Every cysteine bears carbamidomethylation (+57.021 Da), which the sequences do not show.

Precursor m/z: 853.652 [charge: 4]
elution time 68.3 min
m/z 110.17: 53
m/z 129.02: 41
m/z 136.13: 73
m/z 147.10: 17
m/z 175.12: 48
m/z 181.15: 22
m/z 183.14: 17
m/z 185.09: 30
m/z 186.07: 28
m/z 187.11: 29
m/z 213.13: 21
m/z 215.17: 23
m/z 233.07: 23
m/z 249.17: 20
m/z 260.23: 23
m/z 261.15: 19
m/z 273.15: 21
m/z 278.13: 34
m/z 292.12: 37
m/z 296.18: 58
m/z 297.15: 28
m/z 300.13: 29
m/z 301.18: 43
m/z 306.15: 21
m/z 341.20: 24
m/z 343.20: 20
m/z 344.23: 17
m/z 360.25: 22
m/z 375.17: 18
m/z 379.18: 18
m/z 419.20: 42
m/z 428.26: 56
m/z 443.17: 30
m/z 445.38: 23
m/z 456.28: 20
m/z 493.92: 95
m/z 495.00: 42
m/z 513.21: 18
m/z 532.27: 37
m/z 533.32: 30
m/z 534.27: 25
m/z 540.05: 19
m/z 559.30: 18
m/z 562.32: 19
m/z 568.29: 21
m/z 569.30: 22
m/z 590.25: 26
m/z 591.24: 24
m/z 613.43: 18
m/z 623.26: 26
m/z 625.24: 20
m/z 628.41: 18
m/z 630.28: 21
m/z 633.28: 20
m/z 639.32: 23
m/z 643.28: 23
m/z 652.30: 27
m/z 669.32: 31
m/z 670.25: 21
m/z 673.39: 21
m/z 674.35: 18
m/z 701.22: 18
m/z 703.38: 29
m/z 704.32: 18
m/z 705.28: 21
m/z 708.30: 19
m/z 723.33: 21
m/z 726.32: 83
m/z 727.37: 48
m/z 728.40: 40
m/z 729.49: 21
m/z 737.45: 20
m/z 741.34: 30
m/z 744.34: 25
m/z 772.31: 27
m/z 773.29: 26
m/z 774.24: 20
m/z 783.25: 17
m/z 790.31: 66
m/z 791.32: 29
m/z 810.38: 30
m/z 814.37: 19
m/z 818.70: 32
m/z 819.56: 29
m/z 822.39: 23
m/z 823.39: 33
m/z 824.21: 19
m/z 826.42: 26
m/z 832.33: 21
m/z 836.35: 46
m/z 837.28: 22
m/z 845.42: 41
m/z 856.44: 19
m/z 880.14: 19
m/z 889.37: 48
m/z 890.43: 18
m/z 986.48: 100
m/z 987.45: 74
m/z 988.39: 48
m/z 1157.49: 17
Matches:
1. ASHM[Oxidation]FLSPDKDGQMTIYQTSGNPYGHIIMR: 0.99
Molecular formula: C148H227N41O46S3
Calculated monoisotopic mass: 3410.5846 Da
Matched intensity: 39%
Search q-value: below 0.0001
Observed mass: 3410.579 Da
Peaks accounted for: y1 at 175.12; y2 at 306.15; y3 at 419.20; y4 at 532.27; y5 at 669.32; y6 at 726.32; y7 at 889.37; y7++ at 445.38; y8 at 986.48; y8++ at 493.92; y10 at 1157.49; y12++ at 673.39; y13++ at 737.45; b3 at 296.18; b4 at 443.17; b5 at 590.25; b7 at 790.31; b15++ at 832.33; y6-H2O at 708.30; b7-H2O at 772.31; b11++ or y11++ at 623.26; imm H at 110.17; imm Y at 136.13; y6 iso1 at 727.37; b7 iso1 at 791.32; y7 iso1 at 890.43; y8 iso1 at 987.45

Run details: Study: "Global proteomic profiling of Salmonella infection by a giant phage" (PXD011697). The sample originates from Salmonella phage SPN3US. Conditions of this sample: material: cells; medium: M9CA medium with glucose. The digest was prepared with trypsin. MS instrument: Orbitrap Fusion Lumos. Fragments were measured at unit resolution, so match them within 0.5 m/z.